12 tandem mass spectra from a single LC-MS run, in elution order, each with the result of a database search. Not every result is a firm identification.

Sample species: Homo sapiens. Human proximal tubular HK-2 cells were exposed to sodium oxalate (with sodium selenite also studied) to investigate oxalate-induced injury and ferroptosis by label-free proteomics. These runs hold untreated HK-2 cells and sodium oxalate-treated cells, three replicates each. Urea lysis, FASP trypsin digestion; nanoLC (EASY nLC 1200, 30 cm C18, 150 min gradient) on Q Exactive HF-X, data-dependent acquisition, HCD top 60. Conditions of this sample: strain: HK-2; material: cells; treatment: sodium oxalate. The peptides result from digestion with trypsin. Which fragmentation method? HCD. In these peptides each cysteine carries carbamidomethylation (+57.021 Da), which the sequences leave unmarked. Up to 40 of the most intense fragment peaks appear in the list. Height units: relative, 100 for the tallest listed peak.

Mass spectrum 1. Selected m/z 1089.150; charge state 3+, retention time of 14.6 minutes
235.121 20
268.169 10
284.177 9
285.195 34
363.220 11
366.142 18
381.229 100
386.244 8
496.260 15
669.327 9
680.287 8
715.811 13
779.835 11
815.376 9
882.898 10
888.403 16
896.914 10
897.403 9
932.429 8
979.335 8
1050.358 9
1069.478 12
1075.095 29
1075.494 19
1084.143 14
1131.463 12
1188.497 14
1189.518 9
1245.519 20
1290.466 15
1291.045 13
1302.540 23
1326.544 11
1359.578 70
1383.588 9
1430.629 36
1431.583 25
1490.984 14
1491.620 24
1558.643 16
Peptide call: LK[Carbamyl]TDNAGDQHGGGGGGGGGAGAAGGGGGGENYDDPHK (0.40); another sequence or form (0.60)
Precursor neutral mass: 3264.428 Da
What each peak is: 235.121: int PH | 268.169: b2-NH3 | 284.177: y2 | 285.195: b2 | 363.220: y3-H2O | 381.229: y3 | 386.244: b3 | 496.260: y4 | 669.327: b6-NH3 | 680.287: y14++ | 715.811: y15++ | 779.835: y17++ | 882.898: b21++ | 888.403: y7 | 1131.463: y10 | 1188.497: y11 | 1189.518: b30++ | 1245.519: y12 | 1302.540: y13 | 1359.578: y14 | 1430.629: y15 | 1431.583: y34-H2O++ | 1491.620: b35++ | 1558.643: y17

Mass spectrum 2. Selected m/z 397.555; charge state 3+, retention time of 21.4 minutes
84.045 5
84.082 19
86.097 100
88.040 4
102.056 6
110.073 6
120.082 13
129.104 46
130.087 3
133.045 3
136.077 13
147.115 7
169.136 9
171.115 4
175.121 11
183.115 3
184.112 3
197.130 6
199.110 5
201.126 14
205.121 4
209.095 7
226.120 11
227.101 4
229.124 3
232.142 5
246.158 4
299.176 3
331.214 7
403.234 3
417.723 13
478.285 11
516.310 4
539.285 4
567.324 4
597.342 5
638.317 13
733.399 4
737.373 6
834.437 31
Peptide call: IDKPVCFVGR (0.99)
Modifications: only the fixed ones; Monoisotopic mass: 1189.6278 Da; Bonds covered: 9 of 9; Precursor neutral mass: 1189.643 Da
What each peak is: 84.082: immonium K-NH3 | 86.097: immonium L/I | 88.040: immonium D | 120.082: immonium F | 133.045: immonium C(cam) | 169.136: int PV-CO | 175.121: y1 | 197.130: int PV | 201.126: a2 | 229.124: b2 | 232.142: y2 | 331.214: y3 | 417.723: y7++ | 478.285: y4 | 539.285: y9++ | 638.317: y5 | 737.373: y6 | 834.437: y7

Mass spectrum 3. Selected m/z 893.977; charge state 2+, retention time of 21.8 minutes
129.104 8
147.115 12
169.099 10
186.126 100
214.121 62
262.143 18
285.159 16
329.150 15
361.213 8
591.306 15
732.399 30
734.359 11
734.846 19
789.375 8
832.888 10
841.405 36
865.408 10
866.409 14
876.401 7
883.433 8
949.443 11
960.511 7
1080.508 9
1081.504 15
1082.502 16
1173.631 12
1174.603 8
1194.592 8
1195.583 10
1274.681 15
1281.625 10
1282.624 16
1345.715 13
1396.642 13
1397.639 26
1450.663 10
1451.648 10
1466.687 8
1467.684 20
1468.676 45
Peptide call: EAQIATGGVIDPVHSHR (0.90)
Modifications: none; Monoisotopic mass: 1785.9122 Da; Bonds covered: 6 of 16; Precursor neutral mass: 1785.939 Da
What each peak is: 329.150: b3 | 732.399: y6 | 960.511: y8 | 1173.631: y11 | 1274.681: y12 | 1345.715: y13

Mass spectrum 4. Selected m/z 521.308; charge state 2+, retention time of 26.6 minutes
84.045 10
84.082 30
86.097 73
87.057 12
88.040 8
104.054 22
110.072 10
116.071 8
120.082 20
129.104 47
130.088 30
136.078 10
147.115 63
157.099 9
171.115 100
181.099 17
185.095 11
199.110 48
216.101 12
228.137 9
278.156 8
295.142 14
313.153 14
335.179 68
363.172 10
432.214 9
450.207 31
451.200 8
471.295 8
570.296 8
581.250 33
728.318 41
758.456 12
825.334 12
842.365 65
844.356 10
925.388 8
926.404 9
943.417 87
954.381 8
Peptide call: SPVSSLPAVGK (0.25); another sequence or form (0.75)
Precursor neutral mass: 1040.601 Da
What each peak is: 84.082: immonium K-NH3 | 86.097: immonium L/I | 129.104: y1-H2O | 130.088: y1-NH3 | 147.115: y1 | 157.099: a2 | 185.095: b2 | 471.295: y5

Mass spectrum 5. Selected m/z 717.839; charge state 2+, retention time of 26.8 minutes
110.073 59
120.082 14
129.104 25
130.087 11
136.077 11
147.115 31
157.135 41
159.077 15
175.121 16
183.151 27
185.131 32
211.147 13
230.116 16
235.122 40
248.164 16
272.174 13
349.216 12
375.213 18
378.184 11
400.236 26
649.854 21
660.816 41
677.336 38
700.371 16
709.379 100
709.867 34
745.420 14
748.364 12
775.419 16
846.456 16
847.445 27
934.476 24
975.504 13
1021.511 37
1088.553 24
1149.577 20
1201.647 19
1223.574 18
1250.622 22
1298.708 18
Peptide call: DDTQEAFEVPQR (0.85); another sequence or form (0.15)
Modifications: none; Monoisotopic mass: 1433.6423 Da; Bonds covered: 5 of 11; Precursor neutral mass: 1433.663 Da
What each peak is: 120.082: immonium F | 175.121: y1 | 400.236: y3 | 775.419: y6 | 846.456: y7 | 975.504: y8

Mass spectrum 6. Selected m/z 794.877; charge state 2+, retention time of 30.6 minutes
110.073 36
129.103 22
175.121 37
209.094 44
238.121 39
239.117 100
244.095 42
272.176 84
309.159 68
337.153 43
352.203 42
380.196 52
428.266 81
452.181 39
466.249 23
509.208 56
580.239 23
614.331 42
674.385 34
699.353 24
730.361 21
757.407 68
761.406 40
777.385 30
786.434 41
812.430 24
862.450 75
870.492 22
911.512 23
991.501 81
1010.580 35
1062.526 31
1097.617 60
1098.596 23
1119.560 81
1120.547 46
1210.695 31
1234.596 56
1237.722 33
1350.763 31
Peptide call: EPGADGAETFADGVPR (0.99)
Modifications: none; Monoisotopic mass: 1587.7165 Da; Bonds covered: 11 of 15; Precursor neutral mass: 1587.739 Da
What each peak is: 175.121: y1 | 209.094: b2-H2O | 244.095: int GAD | 272.176: y2 | 337.153: b4-H2O | 428.266: y4 | 452.181: b5-H2O | 509.208: b6-H2O | 580.239: b7-H2O | 614.331: y6 | 730.361: y15++ | 761.406: y7 | 862.450: y8 | 991.501: y9 | 1062.526: y10 | 1119.560: y11 | 1234.596: y12

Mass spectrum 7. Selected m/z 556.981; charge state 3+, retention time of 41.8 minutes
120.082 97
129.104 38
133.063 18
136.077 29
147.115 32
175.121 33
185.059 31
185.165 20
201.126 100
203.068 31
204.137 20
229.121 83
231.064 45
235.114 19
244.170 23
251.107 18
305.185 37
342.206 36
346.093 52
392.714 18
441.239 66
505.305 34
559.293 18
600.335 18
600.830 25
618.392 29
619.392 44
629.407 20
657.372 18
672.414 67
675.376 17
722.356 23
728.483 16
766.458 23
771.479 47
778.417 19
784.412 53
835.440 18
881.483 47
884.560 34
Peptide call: IPLYSTLPPQQQQR (0.85); another sequence or form (0.15)
Modifications: none; Monoisotopic mass: 1667.8995 Da; Bonds covered: 6 of 13; Precursor neutral mass: 1667.921 Da
What each peak is: 136.077: immonium Y | 175.121: y1 | 392.714: y6++ | 441.239: y7++ | 559.293: y4 | 657.372: b6-H2O | 675.376: b6 | 778.417: y13++ | 784.412: y6

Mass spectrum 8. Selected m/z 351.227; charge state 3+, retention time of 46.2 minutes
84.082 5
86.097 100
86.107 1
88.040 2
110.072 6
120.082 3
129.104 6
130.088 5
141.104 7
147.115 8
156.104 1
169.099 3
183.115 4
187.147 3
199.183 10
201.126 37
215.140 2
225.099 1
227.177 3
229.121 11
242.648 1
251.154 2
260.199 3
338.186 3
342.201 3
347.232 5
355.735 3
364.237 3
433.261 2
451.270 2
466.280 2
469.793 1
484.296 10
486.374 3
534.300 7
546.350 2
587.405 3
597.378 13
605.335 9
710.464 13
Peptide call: LDIIIHSLK (0.99)
Modifications: none; Monoisotopic mass: 1050.6437 Da; Bonds covered: 8 of 8; Precursor neutral mass: 1050.659 Da
What each peak is: 84.082: immonium K-NH3 | 86.097: immonium L/I | 88.040: immonium D | 110.072: immonium H | 129.104: y1-H2O | 130.088: y1-NH3 | 147.115: y1 | 199.183: int II-CO | 201.126: a2 | 225.099: int HS | 227.177: int II | 229.121: b2 | 242.648: y4++ | 251.154: int IH | 260.199: y2 | 338.186: int IHS | 342.201: b3 | 347.232: y3 | 355.735: y6++ | 364.237: int IIH | 451.270: int IIHS | 466.280: y4-H2O | 469.793: y8++ | 484.296: y4 | 597.378: y5 | 710.464: y6

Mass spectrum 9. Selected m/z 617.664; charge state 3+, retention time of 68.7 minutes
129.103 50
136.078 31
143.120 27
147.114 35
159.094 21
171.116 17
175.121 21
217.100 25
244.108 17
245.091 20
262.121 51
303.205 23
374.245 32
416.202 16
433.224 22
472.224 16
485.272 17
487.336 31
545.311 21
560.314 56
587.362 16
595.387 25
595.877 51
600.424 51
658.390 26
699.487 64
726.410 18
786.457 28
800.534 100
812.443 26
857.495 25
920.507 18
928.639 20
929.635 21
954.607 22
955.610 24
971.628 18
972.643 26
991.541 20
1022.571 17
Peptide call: DGNIAVWDLHNQTLVR (0.30); another sequence or form (0.70)
Precursor neutral mass: 1849.970 Da
What each peak is: 159.094: immonium W | 175.121: y1

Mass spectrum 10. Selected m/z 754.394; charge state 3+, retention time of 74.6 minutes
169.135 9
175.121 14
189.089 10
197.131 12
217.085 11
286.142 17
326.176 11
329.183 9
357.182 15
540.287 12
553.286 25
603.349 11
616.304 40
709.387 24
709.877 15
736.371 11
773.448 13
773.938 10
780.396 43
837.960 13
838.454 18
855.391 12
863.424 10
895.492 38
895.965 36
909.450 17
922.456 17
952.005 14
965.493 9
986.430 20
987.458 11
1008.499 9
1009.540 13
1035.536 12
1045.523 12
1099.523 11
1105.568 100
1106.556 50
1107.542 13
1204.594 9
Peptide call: DTGSGPAVLTSAVPVEPGQWHR (0.90)
Modifications: none; Monoisotopic mass: 2260.1236 Da; Bonds covered: 7 of 21; Precursor neutral mass: 2260.160 Da
What each peak is: 175.121: y1 | 189.089: a2 | 217.085: b2 | 326.176: int PVE | 553.286: y9++ | 780.396: y6 | 838.454: y15++ | 909.450: y7 | 1008.499: y8 | 1105.568: y9

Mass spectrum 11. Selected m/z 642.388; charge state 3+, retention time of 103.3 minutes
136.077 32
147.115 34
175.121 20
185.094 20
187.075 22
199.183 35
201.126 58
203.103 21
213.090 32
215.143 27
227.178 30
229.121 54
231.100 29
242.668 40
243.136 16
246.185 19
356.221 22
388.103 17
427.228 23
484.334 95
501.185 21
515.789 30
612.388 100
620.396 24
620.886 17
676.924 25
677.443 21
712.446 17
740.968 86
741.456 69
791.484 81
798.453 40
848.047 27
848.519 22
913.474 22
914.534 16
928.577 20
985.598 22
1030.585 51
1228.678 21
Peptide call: ETLTGALFQRPPLIAAVK (0.90)
Modifications: none; Monoisotopic mass: 1924.1146 Da; Bonds covered: 8 of 17; Precursor neutral mass: 1924.142 Da
What each peak is: 147.115: y1 | 203.103: a2 | 213.090: b2-H2O | 231.100: b2 | 246.185: y2 | 427.228: b4-H2O | 620.396: y11++ | 676.924: y12++ | 712.446: y13++ | 740.968: y14++ | 791.484: y15++

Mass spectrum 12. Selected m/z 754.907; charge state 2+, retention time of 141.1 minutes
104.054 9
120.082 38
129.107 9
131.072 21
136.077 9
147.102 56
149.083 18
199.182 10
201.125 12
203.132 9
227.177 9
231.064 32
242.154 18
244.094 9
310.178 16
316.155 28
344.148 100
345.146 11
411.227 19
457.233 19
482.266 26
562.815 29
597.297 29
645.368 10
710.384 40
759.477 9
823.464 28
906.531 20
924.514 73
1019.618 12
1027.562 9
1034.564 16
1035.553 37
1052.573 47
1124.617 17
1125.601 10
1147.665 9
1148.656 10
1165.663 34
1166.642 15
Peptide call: DDILQTLLDATYK (0.99)
Modifications: none; Monoisotopic mass: 1507.7770 Da; Bonds covered: 10 of 12; Precursor neutral mass: 1507.799 Da
What each peak is: 136.077: immonium Y | 199.182: int IL-CO | 227.177: int IL | 231.064: b2 | 242.154: int LQ | 310.178: y2 | 316.155: a3 | 344.148: b3 | 411.227: y3 | 457.233: b4 | 482.266: y4 | 597.297: y5 | 710.384: y6 | 823.464: y7 | 924.514: y8 | 1034.564: y9-H2O | 1035.553: y9-NH3 | 1052.573: y9 | 1165.663: y10